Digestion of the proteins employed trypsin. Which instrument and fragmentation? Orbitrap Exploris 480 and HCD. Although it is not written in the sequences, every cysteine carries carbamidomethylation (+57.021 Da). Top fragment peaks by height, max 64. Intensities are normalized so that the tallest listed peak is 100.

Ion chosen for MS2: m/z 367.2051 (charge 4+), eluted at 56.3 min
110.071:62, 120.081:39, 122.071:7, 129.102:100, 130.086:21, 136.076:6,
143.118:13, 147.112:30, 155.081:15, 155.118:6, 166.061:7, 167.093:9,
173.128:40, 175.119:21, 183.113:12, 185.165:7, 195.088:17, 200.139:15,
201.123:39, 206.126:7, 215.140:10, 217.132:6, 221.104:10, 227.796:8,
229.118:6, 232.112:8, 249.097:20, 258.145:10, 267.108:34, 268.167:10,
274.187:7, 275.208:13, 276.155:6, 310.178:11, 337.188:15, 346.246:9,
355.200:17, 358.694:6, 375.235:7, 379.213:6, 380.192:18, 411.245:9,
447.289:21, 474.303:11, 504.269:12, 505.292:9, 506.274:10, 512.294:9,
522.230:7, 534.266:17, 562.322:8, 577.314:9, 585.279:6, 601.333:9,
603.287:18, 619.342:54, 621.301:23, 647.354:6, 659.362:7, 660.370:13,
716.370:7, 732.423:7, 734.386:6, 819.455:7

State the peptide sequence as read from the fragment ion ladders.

Neutral mass 1464.791 Da (precursor m/z 367.2051, 4+).

y ladder from the C-terminus, baseline water + proton = 19.018:
y1 147.112: +128.094 = K
y2 275.208: +128.096 = K
y3 346.246: +71.038 = A
y4 447.289: +101.043 = T
y5 562.322: +115.033 = D
y6 619.342: +57.020 = G
y7 732.423: +113.081 = L/I
y8 819.455: +87.032 = S
From the last y ion to the whole peptide (MH+): 646.34 = residues not identified by this step

b ladder, read from the N-terminal end, beginning with a proton (1.007):
b 380.192: +379.185 = residues not identified by this step
b 534.266: +154.074 = a gap that could be G + P
b 647.354: +113.088 = L/I
b 734.386: +87.032 = S

Combined: [gap 379.185][gap 154.074]LSLGDTAKK. These steps give only the mass of each gap. Leu and Ile weigh the same, so both are written L.

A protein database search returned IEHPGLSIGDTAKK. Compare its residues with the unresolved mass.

379.185: IEH, 379.186 by calculation
154.074: PG, 154.074 by calculation
Whole peptide: calculated 1464.794 Da, measured 1464.791.

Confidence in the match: 0.99
Marked peaks: 110.071 -> Imm-H, 129.102 -> y1-H2O, 130.086 -> y1-NH3, 147.112 -> y1, 215.140 -> a2, 258.145 -> int(GLS), 268.167 -> int(PGL), 275.208 -> y2, 310.178 -> y6++, 346.246 -> y3, 355.200 -> int(PGLS), 358.694 -> b7-H2O++, 380.192 -> b3, 447.289 -> y4, 506.274 -> a5, 534.266 -> b5, 562.322 -> y5, 601.333 -> y6-H2O, 619.342 -> y6, 647.354 -> b6, 716.370 -> b7-H2O, 732.423 -> y7, 734.386 -> b7, 819.455 -> y8